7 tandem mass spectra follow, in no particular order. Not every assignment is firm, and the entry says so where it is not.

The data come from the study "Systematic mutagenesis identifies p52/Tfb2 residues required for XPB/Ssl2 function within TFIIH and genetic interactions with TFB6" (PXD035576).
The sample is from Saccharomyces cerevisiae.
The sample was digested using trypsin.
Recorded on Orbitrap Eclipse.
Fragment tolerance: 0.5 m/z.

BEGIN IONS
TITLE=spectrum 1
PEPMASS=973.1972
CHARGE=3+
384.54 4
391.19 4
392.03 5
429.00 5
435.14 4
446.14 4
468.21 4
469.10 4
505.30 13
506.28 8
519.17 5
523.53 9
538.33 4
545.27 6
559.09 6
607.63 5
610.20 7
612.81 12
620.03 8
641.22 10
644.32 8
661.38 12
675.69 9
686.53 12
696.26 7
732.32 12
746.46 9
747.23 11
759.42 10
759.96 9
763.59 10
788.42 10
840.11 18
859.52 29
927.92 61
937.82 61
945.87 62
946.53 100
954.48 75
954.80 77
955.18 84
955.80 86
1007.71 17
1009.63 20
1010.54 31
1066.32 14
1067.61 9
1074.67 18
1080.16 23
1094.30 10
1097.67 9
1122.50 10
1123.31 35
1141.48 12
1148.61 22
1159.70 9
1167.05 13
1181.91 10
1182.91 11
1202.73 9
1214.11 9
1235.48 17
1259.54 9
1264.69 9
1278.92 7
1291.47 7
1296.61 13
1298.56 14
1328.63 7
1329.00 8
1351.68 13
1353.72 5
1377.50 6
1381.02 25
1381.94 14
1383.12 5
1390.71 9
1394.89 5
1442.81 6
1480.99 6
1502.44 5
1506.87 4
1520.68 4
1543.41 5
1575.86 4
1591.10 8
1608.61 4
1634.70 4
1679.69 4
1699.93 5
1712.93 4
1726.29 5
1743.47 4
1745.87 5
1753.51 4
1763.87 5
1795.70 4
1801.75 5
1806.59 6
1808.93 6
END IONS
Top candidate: LLVEAGLDVVILDSSQGNSIFQLNMIK as its M+1 isotope [less likely, 30%]
Ion assignments:
b19^2: 955.80
y17^2: 954.80
b10: 1009.63
y24^2: 1296.61
y4: 505.30
b11: 1122.50
y6: 746.46
y11: 1264.69
b25^2: 1329.00
b7: 696.26
b15-H2O: 1506.87
y3: 391.19

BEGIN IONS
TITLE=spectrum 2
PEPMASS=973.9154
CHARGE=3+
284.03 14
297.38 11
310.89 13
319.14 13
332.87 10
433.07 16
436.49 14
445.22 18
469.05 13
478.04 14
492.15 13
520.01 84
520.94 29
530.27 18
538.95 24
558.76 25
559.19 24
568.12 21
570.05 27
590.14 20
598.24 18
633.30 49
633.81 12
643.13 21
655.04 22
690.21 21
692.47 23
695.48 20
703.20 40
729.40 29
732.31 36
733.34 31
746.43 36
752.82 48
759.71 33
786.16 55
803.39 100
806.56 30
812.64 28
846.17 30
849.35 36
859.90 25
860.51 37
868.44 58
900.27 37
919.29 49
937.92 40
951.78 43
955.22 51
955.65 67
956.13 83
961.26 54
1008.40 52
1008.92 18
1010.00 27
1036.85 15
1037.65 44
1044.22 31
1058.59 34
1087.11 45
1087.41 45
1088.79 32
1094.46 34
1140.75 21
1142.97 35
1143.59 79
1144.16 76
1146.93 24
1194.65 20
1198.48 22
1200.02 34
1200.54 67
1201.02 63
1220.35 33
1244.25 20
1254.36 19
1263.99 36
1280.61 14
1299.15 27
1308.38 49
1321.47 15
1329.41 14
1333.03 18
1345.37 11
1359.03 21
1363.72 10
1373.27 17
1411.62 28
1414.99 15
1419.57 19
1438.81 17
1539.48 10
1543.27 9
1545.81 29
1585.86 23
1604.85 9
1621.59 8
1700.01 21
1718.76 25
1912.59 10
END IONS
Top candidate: VLFGLGRLFYVILLLINAVAVLSEER as its M+2 isotope [highly likely, 90%]
Ion assignments:
y7: 803.39
y4: 520.01
b21^2: 1143.59
y11: 1200.54
b18^2: 1008.40
y5: 633.30
y10: 1087.41
b13^2: 746.43
y6: 732.31
b19^2: 1058.59
b22^2: 1200.02
y4+i: 520.94
b15^2: 859.90
b15-H2O: 1700.01
y21^2: 1194.65
b5: 530.27
y3: 433.07
b14: 1604.85

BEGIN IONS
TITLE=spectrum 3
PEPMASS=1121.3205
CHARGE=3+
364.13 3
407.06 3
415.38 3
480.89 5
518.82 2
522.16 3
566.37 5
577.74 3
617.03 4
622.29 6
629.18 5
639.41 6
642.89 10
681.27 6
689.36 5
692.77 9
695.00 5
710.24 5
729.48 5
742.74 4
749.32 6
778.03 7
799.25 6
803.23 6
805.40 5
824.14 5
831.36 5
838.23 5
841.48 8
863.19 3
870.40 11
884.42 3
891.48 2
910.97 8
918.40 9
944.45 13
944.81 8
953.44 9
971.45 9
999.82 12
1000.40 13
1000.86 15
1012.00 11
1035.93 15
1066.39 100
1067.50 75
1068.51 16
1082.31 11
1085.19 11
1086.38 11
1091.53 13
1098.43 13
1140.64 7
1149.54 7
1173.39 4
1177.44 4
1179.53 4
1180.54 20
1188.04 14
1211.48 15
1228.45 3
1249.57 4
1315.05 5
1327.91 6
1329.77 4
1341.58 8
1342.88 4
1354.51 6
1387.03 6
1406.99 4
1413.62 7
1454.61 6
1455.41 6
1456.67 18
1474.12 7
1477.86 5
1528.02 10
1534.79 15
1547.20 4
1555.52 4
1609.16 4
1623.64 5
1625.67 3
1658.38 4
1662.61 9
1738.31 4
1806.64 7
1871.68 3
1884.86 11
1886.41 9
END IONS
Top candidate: MNLYGYFLLLIIVIAFIALLPLFSGIGTFK as its M+1 isotope [more likely than not, 75%]
Ion assignments:
y10: 1066.39
y10+i: 1067.50
y22^2: 1180.54
b28^2: 1534.79
b10-NH3: 1211.48
b21-H2O^2: 1188.04
b9-NH3: 1098.43
b19^2: 1091.53
b17^2: 999.82
b16: 1884.86
b11: 1341.58
b26^2: 1455.41
y6: 622.29
y11: 1179.53
b4: 522.16

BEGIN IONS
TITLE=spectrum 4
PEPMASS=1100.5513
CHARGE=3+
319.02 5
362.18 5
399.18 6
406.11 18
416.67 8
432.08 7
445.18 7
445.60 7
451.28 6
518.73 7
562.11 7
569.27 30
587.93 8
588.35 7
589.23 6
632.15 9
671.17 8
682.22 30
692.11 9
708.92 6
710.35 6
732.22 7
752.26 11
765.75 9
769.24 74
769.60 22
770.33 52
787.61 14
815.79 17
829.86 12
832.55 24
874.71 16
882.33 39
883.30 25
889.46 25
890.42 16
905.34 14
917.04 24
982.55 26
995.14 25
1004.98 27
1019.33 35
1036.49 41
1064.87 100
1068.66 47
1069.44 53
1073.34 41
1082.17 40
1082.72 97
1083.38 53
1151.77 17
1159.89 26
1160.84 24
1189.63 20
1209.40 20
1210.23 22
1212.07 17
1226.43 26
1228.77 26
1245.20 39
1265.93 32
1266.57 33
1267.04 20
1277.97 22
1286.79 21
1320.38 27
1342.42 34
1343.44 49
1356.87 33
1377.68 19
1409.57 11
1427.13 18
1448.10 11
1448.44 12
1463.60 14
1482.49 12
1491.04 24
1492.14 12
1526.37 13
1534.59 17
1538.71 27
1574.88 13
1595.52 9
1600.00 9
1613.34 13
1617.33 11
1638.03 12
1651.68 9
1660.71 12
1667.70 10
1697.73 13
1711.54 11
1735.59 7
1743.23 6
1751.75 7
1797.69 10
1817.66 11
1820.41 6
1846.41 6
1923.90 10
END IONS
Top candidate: MTQIMFETFNVPAFYVSIQAVLSLYSSGR [highly likely, 90%]
Ion assignments:
y7: 769.24
y8: 882.33
b11: 1342.42
b22^2: 1266.57
y5: 569.27
y6: 682.22
b10-NH3: 1226.43
b20^2 or y21^2: 1159.89
y8+i: 883.30
b26^2: 1491.04
y22^2: 1210.23
b21^2: 1209.40
y4: 406.11
b27^2 or y27^2: 1534.59
b14^2: 829.86
b25^2: 1448.10
b6: 752.26
y3: 319.02

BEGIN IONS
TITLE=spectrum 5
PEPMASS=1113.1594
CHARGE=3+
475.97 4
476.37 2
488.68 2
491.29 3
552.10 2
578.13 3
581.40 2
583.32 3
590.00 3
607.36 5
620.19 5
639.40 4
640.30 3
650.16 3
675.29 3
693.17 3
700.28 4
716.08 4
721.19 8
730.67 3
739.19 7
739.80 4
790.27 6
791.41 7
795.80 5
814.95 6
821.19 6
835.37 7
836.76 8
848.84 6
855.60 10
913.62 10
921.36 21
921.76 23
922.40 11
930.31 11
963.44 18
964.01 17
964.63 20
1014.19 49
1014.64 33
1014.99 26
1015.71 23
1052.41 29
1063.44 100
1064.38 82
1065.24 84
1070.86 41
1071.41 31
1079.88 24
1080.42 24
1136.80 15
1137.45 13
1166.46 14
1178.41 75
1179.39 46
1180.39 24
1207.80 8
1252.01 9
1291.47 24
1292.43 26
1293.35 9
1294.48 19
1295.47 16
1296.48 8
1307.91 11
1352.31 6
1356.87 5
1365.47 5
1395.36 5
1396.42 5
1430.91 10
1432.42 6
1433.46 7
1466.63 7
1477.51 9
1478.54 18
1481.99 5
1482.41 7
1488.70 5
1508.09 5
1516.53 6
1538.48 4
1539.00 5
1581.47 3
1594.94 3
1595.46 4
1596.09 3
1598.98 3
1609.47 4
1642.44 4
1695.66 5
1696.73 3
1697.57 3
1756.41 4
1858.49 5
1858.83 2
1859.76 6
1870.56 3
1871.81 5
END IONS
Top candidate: NTLNHNNIMNGATAN(deam)DYWLDPMNNMTNNK as its M+1 isotope [less likely, 35%]; NTLNHNNIMNGATANDYWLDPMNNMTNNK as its M+2 isotope [less likely, 35%]; NTLNHNNIMN(deam)GATANDYWLDPMNNMTNNK as its M+1 isotope [less likely, 10%]
Deamidation and a 13C precursor both add about 1 Da.
Ion assignments for the first candidate:
y9: 1063.44
y9+i: 1064.38
y10: 1178.41
y10+i: 1179.39
b19-H2O^2: 1070.86
b18-H2O^2: 1014.64
b9: 1052.41
y11: 1291.47
b19^2: 1080.42
b17-H2O^2 or b17-NH3^2: 921.76
b8: 921.36
b12: 1294.48
b12+i: 1295.47
b10: 1166.46
b20^2: 1137.45
b17^2: 930.31
b25^2: 1430.91
b22^2: 1252.01
y12: 1477.51
y6: 721.19
b14: 1466.63
y7: 835.37
b16^2: 848.84
b17: 1859.76
b7-H2O: 790.27
b24^2: 1365.47
y5: 607.36

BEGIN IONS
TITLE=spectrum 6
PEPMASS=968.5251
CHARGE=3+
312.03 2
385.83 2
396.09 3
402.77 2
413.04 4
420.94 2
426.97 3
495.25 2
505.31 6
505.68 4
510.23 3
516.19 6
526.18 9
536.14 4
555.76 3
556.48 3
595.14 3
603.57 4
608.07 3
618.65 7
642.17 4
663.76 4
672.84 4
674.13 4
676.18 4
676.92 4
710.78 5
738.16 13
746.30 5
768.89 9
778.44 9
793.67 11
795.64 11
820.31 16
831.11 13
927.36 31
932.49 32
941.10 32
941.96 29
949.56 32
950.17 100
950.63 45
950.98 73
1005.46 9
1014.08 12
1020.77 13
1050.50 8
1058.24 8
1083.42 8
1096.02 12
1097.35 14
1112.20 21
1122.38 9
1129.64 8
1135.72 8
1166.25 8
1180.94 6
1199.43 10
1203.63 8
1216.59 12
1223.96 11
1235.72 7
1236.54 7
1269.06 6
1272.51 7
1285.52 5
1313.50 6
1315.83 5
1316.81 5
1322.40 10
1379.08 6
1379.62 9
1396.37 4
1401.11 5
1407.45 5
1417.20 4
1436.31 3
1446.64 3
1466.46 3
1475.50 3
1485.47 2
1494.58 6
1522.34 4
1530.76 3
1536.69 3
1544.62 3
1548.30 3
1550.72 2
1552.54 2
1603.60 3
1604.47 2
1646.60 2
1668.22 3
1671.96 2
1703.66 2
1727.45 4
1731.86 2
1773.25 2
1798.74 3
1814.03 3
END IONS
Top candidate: LLVEAGLDVVILDSSQGNSVFQLNMIK as its M+1 isotope [about even, 50%]
Ion assignments:
b25^2: 1322.40
b23^2: 1199.43
b5: 526.18
b20^2: 1005.46
b12: 1235.72
b12+i: 1236.54
y4: 505.31
y6: 746.30

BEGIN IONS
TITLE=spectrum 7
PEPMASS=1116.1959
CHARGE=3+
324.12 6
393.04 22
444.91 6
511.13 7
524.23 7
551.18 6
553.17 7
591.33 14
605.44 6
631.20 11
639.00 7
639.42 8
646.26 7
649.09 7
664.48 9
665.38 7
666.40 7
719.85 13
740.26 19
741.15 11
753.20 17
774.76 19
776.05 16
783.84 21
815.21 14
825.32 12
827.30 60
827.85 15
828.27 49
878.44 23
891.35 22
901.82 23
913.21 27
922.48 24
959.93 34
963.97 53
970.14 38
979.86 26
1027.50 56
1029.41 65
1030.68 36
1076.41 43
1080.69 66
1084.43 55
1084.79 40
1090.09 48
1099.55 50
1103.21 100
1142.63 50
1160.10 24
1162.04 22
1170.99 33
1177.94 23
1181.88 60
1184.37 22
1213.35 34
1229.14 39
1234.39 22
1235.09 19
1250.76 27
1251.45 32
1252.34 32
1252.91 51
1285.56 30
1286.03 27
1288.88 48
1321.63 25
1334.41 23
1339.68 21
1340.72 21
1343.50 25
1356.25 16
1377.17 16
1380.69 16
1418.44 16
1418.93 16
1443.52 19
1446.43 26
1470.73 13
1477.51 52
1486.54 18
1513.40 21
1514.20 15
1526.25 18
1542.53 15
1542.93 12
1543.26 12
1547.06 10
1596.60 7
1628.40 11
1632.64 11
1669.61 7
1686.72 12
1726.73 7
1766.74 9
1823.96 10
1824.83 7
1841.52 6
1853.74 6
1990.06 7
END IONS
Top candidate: ASAFSALTTMVEYATDTVAETSASISTFVMDK as its M+1 isotope [highly likely, 90%]
Ion assignments:
b11 or b21^2: 1080.69
y7: 827.30
y9: 1027.50
b29^2: 1477.51
b20^2: 1030.68
y8-H2O: 922.48
b23^2: 1160.10
y17^2: 901.82
y3: 393.04
b14: 1443.52
y6: 740.26
y14: 1486.54
b28-H2O^2: 1418.93
b30^2: 1542.53
y16: 1686.72
y6+i: 741.15
y5: 639.42
b12^2: 605.44